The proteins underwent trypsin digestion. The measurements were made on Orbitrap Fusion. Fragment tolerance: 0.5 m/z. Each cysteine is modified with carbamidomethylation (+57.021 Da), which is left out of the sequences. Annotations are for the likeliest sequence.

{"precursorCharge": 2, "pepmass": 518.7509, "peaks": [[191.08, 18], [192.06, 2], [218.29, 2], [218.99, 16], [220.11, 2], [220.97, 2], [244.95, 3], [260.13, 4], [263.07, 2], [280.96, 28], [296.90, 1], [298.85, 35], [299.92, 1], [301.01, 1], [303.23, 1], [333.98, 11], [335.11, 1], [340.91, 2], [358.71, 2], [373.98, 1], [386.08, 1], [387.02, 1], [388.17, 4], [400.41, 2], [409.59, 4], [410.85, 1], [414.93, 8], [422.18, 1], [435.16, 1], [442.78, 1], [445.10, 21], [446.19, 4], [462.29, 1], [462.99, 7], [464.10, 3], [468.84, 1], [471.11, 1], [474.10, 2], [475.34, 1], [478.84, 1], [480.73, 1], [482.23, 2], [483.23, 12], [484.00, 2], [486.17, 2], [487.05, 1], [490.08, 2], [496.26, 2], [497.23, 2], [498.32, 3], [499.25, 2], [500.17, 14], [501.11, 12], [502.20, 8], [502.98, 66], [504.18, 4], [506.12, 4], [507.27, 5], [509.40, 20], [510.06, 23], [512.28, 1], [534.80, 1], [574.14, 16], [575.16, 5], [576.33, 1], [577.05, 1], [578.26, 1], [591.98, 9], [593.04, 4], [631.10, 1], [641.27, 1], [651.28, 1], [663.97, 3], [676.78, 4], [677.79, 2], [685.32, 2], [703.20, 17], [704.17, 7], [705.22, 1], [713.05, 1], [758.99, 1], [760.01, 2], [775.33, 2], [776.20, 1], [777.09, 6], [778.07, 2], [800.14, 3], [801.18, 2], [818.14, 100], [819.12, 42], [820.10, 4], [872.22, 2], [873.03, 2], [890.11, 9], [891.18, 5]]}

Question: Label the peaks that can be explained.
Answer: {"260.13": "y(2)", "388.17": "y(3)", "445.10": "y(4)", "574.14": "y(5)", "703.20": "y(6)", "818.14": "y(7)", "409.59": "y(7)++", "483.23": "y(8)++", "218.99": "b(2)", "333.98": "b(3)", "462.99": "b(4)", "591.98": "b(5)", "777.09": "b(7)", "890.11": "b(8)", "800.14": "y(7)-H2O", "760.01": "b(7)-NH3", "191.08": "a(2)", "509.40": "p-H2O++", "446.19": "y(4) iso1", "575.16": "y(5) iso1", "593.04": "b(5) iso1", "704.17": "y(6) iso1", "778.07": "b(7) iso1", "819.12": "y(7) iso1", "891.18": "b(8) iso1"}

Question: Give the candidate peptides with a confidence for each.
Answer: AFDEEGQLK - 99%